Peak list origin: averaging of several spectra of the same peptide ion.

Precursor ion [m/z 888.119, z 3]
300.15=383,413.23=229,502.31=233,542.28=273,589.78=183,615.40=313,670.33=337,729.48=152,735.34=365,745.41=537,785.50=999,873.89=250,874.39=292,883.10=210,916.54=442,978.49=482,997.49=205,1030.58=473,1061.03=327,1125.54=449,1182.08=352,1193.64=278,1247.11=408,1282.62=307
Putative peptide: VAELEQELHEYQYNMGLLLIEK (confidence 0.99)
Chemical formula: C120H188N28O38S
Monoisotopic mass: 2661.3360 Da
Explained intensity: 73%
Bonds covered: 11 of 21
Order not fixed by the main ion series: V1-E3, E7-E10, Y11-Q12, G16-L17, L19-K22
Interpreted peaks:
300.15 → b3
413.23 → b4
502.31 → y4
542.28 → b5
589.78 → b10^2
615.40 → y5
670.33 → b6
735.34 → b12^2
785.50 → y7
873.89 → b14^2
874.39 → b14^2+i
916.54 → y8
1030.58 → y9
1061.03 → y17^2
1125.54 → y18^2
1182.08 → y19^2
1193.64 → y10

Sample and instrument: Sample origin: Zea mays. Tandem mass spectra were obtained by CID.